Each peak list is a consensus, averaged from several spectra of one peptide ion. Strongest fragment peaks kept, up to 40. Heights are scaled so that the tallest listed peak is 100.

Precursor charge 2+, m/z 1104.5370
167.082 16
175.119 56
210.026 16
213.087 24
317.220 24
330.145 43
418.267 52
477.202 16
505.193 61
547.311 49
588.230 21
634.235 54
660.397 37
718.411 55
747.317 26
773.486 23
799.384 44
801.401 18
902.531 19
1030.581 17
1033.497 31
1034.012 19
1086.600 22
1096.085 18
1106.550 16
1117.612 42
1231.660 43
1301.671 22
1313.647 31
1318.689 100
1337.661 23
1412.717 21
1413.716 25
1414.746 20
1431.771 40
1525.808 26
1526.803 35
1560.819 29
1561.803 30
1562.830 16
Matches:
1. AAPSY(+28.99)EELSNSQELLETGIK (confident, 99%)
Modified residues: nitrosylation on Y5 | Explained intensity: 51% | Protein match: ATP synthase subunit beta (atpD, P0ABB4) | Location: 113-132 | Order not shown by the fragments: P3-E6, G18-K20
Labelled peaks: 317.22 -> y3, 330.15 -> NSQ internal, 418.27 -> y4, 547.31 -> y5, 660.40 -> y6, 773.49 -> y7, 902.53 -> y8, 1030.58 -> y9, 1033.50 -> y18++, 1034.01 -> y18++ 13C, 1117.61 -> y10, 1231.66 -> y11, 1301.67 -> y12-NH3, 1318.69 -> y12, 1414.75 -> y13-NH3, 1431.77 -> y13, 1560.82 -> y14, 1561.80 -> y14 13C, 1562.83 -> y14 13C2

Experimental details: Organism(s): Escherichia coli. Frag. method: HCD.